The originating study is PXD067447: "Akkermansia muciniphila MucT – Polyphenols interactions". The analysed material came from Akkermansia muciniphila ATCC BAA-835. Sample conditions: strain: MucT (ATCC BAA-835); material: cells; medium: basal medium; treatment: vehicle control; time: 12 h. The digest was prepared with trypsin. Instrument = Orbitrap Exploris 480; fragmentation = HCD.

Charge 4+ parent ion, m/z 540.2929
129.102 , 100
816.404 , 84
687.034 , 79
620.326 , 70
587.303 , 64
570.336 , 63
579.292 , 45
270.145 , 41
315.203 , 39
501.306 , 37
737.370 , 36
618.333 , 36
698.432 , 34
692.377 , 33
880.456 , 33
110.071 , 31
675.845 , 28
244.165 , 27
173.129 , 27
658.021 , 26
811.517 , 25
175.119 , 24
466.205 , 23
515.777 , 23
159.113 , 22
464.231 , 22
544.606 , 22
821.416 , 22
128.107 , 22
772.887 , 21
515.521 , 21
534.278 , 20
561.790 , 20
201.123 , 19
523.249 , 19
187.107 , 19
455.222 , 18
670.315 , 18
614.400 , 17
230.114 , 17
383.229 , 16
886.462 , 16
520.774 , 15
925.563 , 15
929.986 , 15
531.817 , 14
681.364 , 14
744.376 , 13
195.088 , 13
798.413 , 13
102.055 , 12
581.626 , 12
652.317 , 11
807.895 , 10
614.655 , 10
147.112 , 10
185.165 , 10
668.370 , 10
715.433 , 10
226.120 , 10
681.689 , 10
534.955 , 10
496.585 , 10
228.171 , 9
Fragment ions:
102.055 imm E
110.071 imm H
159.113 a2
175.119 y1
187.107 b2
315.203 internal VKS
496.585 y12^3
544.606 y14^3
561.790 y9^2
587.303 y15^3
618.333 y10^2
620.326 y16^3
658.021 y17^3
675.845 y11^2
687.034 y18^3
744.376 y12^2
772.887 y13^2
807.895 y14-NH3^2
816.404 y14^2
880.456 y15^2
929.986 y16^2
Putative IDs:
  VSIVKSGHDLNNSIHRPER (99%)
Modifications: none
Calculated mass: 2157.1403 Da
Precursor mass error: +1.0 ppm
Share of listed intensity explained: 41%
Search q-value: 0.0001
Protein's organism: Akkermansia muciniphila
Observed mass: 2157.142 Da